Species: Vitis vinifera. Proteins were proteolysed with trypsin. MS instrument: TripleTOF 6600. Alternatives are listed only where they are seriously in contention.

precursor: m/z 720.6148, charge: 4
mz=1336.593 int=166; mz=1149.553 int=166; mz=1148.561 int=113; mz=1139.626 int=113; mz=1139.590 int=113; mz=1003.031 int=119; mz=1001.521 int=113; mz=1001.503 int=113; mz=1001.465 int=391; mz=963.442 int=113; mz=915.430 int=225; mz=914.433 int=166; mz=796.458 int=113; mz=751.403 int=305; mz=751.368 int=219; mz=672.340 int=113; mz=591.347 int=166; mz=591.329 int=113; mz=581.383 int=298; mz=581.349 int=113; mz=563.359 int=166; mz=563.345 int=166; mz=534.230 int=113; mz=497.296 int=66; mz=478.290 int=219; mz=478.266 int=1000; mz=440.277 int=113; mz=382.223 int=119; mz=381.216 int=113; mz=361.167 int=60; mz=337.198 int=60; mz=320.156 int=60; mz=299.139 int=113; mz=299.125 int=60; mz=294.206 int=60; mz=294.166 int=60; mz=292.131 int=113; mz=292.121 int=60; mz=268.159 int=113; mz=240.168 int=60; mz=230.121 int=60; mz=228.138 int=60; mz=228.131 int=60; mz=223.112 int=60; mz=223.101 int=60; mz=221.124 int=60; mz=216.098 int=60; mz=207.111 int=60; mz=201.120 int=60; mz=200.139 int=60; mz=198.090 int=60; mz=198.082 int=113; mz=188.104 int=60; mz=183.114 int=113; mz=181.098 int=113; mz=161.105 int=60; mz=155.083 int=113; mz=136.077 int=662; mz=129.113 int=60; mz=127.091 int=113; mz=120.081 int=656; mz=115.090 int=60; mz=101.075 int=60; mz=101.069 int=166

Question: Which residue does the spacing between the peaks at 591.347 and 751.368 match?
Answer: The spacing of 160.021 matches cysteine (C) with carbamidomethylation, whose residue mass is 160.031.

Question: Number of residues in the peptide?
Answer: The peptide has 25 residues.

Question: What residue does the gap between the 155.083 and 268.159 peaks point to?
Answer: A difference of 113.076 is observed; it matches leucine or isoleucine (L/I), residue mass 113.084.

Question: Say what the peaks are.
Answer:
y(2): 294.17
y(3): 381.22
y(4): 478.27
y(5): 591.35
y(6): 751.37
y(7): 914.43
y(8): 1001.47
y(9): 1148.56
y(11): 1336.59
b(2): 155.08
b(3): 268.16
b(6): 581.35
b(8): 796.46
b(11): 1139.59
b(4)-H2O: 337.20
b(6)-H2O: 563.36
a(2): 127.09
a(3): 240.17
LS-H2O internal: 183.11
SQ-CO internal: 188.10
SQ-H2O internal: 198.08
NL-CO internal: 200.14
LS internal: 201.12
SQ internal: 216.10
NL internal: 228.13
YQ internal: 292.12
YC[+57.0215]LP internal: 534.23
imm(Q): 101.07
imm(F): 120.08
imm(Y): 136.08

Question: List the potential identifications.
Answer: {"GPLSLLSQTQNLYQSTFSYC[+57.0215]LPSFK": "very strong, 99%"}